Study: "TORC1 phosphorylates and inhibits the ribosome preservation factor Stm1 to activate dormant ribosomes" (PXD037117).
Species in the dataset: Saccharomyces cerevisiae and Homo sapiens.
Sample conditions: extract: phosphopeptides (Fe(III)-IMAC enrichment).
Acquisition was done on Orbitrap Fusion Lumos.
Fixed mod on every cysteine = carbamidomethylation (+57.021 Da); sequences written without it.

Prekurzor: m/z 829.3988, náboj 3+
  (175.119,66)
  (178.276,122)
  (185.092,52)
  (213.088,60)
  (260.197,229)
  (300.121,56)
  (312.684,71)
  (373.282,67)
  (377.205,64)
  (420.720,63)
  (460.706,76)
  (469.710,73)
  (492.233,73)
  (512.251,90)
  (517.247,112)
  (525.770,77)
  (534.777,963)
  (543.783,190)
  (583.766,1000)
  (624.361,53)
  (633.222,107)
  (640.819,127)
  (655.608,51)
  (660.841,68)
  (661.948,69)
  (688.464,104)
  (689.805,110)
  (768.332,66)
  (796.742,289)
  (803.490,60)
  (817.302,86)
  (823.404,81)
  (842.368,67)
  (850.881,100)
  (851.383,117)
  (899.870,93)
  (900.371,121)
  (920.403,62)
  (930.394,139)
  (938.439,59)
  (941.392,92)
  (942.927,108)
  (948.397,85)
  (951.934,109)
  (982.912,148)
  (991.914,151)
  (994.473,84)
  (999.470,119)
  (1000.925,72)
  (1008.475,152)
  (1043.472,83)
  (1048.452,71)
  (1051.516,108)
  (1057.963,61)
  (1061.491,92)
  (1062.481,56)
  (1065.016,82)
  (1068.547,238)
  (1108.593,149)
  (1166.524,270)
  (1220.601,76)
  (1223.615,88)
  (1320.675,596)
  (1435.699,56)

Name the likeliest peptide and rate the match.
IRERS(+79.97)ESLDPDSSMDTTLILK (confidence 0.95)

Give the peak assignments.
583.766 b9++, 534.777 b9-H3PO4++, 1320.675 y12, 796.742 prec-H3PO4+++, 1166.524 b9, 1068.547 b9-H3PO4, 260.197 y2, 1008.475 b18-H3PO4++, 991.914 b17-H2O++, 1108.593 y10, 640.819 b11-H3PO4++, 900.371 b15++ isotope, 851.383 b6, 517.247 b8-H2O++, 689.805 b11++, 951.934 b17-H3PO4++, 633.222 int PDSSMD, 688.464 y6, 850.881 b15-H3PO4++, 899.870 b15++, 941.392 b16-H2O++, 1223.615 y11, 1065.016 b19-H3PO4++, 823.404 prec-H2O+++, 460.706 b7-H2O++, 469.710 b7++, 1000.925 b17++, 312.684 b5-H3PO4++, 1048.452 b18-H2O++, 660.841 y12++, 373.282 y3, 842.368 b14++, 768.332 b13-NH3++, 377.205 b6-H3PO4++, 420.720 b7-H3PO4++, 920.403 b7-H2O, 803.490 y7, 213.088 int DP, 1435.699 y13, 300.121 int PDS, 624.361 b5-H3PO4, 185.092 int DP-CO

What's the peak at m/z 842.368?
Peak at m/z 842.368, assigned b14++: the first 14 residues (IRERSESLDPDSSM), charge 2+.

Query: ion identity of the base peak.
m/z 583.766 corresponds to b9++, i.e. the first 9 residues (IRERSESLD), charge 2+.